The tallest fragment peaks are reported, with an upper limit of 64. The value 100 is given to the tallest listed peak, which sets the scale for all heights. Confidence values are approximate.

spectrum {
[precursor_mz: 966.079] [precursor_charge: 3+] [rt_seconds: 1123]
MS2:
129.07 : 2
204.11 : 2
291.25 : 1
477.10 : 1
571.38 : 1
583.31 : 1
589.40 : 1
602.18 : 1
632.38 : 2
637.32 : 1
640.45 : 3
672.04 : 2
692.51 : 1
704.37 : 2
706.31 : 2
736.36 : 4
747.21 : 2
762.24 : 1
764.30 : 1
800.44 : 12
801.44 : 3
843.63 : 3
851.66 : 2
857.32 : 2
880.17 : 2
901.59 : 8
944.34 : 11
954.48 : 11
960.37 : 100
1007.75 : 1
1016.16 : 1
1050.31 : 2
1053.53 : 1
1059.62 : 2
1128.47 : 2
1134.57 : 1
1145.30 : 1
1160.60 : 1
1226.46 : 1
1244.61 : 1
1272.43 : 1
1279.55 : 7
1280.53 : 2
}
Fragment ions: y7 736.36; y12 1279.55; y12^2 640.45; b14-H2O^2 800.44; parent-H2O^3 960.37; y12 isotope 1280.53
Plausible peptides: {"M(ox)ENCLGDSR(cit)HEAEKPETSENTETSGK": 0.30}
Measured neutral mass: 2895.215 Da

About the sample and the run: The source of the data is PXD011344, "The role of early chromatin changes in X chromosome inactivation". organism=Mus musculus. Conditions of this sample: strain: TX1072 female embryonic stem cell line or derived clone; material: embryonic stem cell nuclear extract; extract: anti-FLAG immunoprecipitation, on-bead digest. The enzyme used for digestion was trypsin. Fragment spectra were generated by HCD and measured on Orbitrap Fusion. Fragments were measured at unit resolution, so match them within 0.5 m/z.